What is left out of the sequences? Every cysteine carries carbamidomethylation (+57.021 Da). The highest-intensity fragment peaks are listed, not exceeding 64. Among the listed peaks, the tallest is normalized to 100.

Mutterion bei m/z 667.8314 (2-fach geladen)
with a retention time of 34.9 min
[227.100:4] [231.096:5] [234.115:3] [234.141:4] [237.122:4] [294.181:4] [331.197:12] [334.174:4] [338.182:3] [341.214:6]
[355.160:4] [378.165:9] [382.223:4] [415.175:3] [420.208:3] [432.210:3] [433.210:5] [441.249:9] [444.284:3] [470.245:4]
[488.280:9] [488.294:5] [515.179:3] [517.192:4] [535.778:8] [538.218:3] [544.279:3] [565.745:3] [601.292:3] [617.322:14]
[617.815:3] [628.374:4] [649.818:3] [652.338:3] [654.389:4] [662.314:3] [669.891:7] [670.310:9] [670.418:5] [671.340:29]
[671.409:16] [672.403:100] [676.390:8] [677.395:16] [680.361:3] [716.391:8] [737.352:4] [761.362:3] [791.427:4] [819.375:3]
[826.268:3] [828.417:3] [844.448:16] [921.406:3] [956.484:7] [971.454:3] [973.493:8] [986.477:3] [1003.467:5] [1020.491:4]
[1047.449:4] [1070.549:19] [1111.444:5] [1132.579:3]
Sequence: YTPEQVEALER (prob. 99%)
Mods: none | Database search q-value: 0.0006
Assignments: 488.280 y4 | 617.322 y5 | 716.391 y6 | 844.448 y7 | 973.493 y8 | 1070.549 y9 | 535.778 y9^2 | 237.122 a2 | 334.174 a3 | 355.160 int PEQ

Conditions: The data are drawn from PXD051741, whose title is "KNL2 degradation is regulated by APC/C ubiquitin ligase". Organism of origin: Arabidopsis thaliana. Sample details: extract: IgG bead affinity purification, in-gel tryptic digest. Peptides were generated by digestion with trypsin. Data were collected on maXis.